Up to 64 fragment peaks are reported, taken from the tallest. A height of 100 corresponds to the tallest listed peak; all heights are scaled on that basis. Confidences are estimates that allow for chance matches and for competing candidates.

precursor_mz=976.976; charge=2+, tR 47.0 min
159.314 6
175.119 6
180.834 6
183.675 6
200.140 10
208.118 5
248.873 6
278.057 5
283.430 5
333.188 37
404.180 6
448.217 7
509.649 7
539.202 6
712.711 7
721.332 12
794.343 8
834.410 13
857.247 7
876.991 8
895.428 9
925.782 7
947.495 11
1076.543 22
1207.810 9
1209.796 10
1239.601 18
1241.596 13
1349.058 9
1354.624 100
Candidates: {"KADRDQYELLCLDNTR": "90%"}
Modified residues: none | Elemental formula: C81H133N25O29S | Theoretical neutral mass: 1951.9422 Da | Share of listed intensity explained: 24% | Bonds covered: 7 of 15 | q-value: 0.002 | Source protein: Serotransferrin (TF, P02787) | Residues: 236-251 | Order not fixed by the main ion series: K1-A2, D3-Q6, C11-T15
Identified fragments:
ion	m/z
y1	175.119
y6	721.332
y7	834.410
y8	947.495
y9	1076.543
y10	1239.601
b2	200.140

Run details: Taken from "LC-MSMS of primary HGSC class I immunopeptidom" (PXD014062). organism=Homo sapiens. Recorded for this sample: material: ovarian tumor tissue; clinical group: high-grade serous ovarian carcinoma; extract: MHC class I immunoprecipitated peptides (W6/32). Prep note: protease digestion skipped. Source instrument: Q Exactive HF.